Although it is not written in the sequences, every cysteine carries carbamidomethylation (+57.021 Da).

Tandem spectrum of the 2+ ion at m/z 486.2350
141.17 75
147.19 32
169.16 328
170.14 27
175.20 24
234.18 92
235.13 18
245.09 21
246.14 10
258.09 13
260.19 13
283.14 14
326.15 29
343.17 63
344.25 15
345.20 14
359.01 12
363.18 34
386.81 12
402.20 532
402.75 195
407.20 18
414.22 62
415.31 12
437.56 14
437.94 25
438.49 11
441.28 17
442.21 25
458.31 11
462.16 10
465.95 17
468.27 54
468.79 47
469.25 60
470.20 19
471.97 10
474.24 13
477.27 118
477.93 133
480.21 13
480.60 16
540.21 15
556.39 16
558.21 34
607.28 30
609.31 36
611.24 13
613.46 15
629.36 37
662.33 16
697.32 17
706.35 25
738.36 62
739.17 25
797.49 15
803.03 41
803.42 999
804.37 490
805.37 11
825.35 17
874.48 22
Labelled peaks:
141.17 a2
147.19 y1
169.16 b2
234.18 y2
363.18 y3
402.20 y7^2+
437.94 y8^2+
477.27 prec-H2O^2+
607.28 y5
609.31 b6
706.35 y6
738.36 b7
739.17 b7 isotope
803.42 y7
804.37 y7 isotope
874.48 y8
Matches:
1. PAPVEDESK, 0.99
PTMs: none
Error: -5.4 ppm
Intensity explained: 69%
Bond coverage: 7 of 8
Organism: Prymnesium parvum
Observed mass: 970.455 Da

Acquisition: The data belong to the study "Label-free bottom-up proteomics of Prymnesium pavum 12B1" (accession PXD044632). In terms of species, the sample is from Prymnesium parvum. Experimental condition: strain: 12B1; material: lyophilized cell pellet; extract: tryptic peptides (urea/SDS lysate). Proteolysis was carried out with trypsin. Acquisition: CID on Orbitrap Fusion. Fragment tolerance: 0.5 m/z.